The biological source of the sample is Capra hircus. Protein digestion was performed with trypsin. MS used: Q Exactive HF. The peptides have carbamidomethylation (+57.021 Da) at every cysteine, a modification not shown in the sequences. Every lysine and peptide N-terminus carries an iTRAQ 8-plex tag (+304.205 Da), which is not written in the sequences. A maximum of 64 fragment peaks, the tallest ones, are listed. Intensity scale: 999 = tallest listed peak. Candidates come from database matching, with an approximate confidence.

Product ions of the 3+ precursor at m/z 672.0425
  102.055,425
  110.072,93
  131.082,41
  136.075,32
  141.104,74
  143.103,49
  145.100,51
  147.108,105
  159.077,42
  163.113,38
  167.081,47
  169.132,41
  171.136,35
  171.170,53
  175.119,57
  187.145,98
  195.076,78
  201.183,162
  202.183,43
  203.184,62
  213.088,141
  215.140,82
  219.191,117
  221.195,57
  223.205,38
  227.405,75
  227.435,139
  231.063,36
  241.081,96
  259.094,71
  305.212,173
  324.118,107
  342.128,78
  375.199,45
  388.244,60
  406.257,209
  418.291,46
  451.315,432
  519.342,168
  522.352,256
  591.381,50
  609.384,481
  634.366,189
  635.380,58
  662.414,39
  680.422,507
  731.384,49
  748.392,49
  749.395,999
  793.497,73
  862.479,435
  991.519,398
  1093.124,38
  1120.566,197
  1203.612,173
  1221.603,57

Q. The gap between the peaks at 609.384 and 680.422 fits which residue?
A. The match is alanine (A): gap 71.038, residue mass 71.037.

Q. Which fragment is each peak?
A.
* 102.055 = Imm-E
* 131.082 = int AS-CO
* 159.077 = int AS
* 305.212 = whole tag
* 406.257 = b1
* 451.315 = y1
* 519.342 = b2
* 522.352 = y2
* 591.381 = y3-H2O
* 609.384 = y3
* 634.366 = b3
* 662.414 = y4-H2O
* 680.422 = y4
* 731.384 = b4-H2O
* 748.392 = y11^2+
* 749.395 = b4
* 793.497 = y5
* 862.479 = b5
* 991.519 = b6
* 1120.566 = b7
* 1203.612 = b8-H2O
* 1221.603 = b8

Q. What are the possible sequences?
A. TIDDLEETLASAK
Match probability: 0.99